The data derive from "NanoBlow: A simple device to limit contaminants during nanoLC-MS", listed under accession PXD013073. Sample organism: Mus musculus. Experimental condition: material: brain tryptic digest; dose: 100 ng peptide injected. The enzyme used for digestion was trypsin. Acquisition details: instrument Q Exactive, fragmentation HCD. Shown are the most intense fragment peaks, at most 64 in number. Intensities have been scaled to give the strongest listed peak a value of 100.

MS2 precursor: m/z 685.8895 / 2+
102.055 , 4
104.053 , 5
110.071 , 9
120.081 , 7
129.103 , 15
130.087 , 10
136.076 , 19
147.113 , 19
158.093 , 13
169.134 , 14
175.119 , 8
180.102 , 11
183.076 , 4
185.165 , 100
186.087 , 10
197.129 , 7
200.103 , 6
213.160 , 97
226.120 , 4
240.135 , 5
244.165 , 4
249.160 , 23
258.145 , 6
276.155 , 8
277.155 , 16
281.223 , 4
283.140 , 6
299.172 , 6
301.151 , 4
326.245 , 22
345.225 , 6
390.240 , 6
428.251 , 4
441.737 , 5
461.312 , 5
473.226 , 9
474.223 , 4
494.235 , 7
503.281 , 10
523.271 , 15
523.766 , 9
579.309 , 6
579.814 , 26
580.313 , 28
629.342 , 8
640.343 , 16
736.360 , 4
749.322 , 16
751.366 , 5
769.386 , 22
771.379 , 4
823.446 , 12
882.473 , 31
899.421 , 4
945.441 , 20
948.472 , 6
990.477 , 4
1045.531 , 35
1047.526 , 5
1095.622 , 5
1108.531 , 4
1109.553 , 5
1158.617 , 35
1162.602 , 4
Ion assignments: y1 147.113, y2 276.155, y4 503.281, y5 640.343, y6 769.386, y7 882.473, y7(2+) 441.737, y8 1045.531, y8(2+) 523.271, y9 1158.617, y9(2+) 579.814, y10(2+) 629.342, b2 213.160, b3 326.245, b9 1095.622, y1-18 129.103, y1-17 130.087, y2-18 258.145, y6-18 751.366, a2 185.165, int. LY-28 249.160, int. LY 277.155, int. LYL 390.240, int. LEHN 494.235, imm E 102.055, imm H 110.071, imm Y 136.076, y9(2+) isotope 580.313
Sequence: LVLYLEHNLEK (confident)
Error: +2.8 ppm | Matched intensity: 71% | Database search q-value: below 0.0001 | Taxon: Mus musculus | Order taken from the database: N8-L9
Apparently also in the isolation window: NALVSHLDGTTPVC[Carbamidomethyl]EDIGR (3+), giving y1 175.119, b2 186.087, b3 299.172, y3 345.225, y6 749.322, y8 945.441, b11 1109.553